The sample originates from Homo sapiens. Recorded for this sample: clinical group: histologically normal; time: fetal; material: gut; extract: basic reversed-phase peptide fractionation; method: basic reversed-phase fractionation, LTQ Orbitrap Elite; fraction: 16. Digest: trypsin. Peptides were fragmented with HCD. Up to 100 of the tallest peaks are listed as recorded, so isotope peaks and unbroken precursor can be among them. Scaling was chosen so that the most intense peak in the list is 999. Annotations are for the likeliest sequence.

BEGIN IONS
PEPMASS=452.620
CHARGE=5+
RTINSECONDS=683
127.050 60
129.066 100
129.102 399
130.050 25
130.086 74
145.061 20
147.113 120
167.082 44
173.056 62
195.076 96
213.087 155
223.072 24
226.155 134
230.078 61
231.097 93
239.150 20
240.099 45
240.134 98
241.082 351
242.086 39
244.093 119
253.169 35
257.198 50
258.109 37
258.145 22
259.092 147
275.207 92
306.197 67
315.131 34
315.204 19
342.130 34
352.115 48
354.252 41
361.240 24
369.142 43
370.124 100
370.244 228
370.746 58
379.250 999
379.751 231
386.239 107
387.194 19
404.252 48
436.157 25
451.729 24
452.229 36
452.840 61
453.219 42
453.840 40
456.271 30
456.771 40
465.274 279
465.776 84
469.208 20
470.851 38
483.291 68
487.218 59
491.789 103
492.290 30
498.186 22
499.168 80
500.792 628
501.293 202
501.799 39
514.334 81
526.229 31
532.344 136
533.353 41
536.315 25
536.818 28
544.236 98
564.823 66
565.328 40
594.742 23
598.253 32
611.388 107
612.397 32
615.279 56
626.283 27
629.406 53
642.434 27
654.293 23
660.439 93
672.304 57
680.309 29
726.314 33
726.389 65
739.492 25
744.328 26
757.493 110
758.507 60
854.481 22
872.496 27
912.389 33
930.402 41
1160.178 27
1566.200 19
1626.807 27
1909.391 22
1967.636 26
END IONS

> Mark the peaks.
[(147.113, "y1 +K"), (275.207, "y2 +K"), (404.252, "y3 +E"), (532.344, "y4 +K"), (660.439, "y5 +K"), (757.493, "y6 +P"), (379.250, "y6++"), (253.169, "y6+++"), (465.274, "y8++ +GD"), (500.792, "y9++ +A"), (536.315, "y10++ +A"), (564.823, "y11++ +G"), (259.092, "b2 +EE"), (594.742, "b11++"), (129.102, "y1-H2O"), (130.086, "y1-NH3"), (257.198, "y2-H2O"), (386.239, "y3-H2O"), (514.334, "y4-H2O"), (642.434, "y5-H2O"), (370.244, "y6-H2O++"), (456.271, "y8-H2O++"), (491.789, "y9-H2O++"), (241.082, "b2-H2O"), (370.124, "b3-H2O"), (499.168, "b4-H2O"), (231.097, "a2"), (129.066, "internal GA"), (145.061, "internal GD-CO"), (173.056, "internal GD"), (213.087, "internal DP"), (226.155, "internal PK"), (230.078, "internal GGD"), (240.099, "internal EQ-H2O"), (240.134, "internal KE-H2O"), (244.093, "internal EGG"), (258.109, "internal EQ"), (258.145, "internal KE"), (315.131, "internal DGAA"), (354.252, "internal PKK"), (483.291, "internal PKKE"), (611.388, "internal PKKEK"), (242.086, "b2-H2O isotope"), (370.746, "y6-H2O++ isotope"), (379.751, "y6++ isotope"), (465.776, "y8++ isotope"), (492.290, "y9-H2O++ isotope"), (501.293, "y9++ isotope"), (501.799, "y9++ 2nd isotope"), (536.818, "y10++ isotope"), (565.328, "y11++ isotope"), (612.397, "internal PKKEK isotope")]

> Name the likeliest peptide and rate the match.
EEEEQKEGGDGAAGDPKKEKK
Probability correct: 0.99

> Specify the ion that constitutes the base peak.
m/z 379.250 is due to y6++, that is, the last 6 residues (PKKEKK), charge 2+.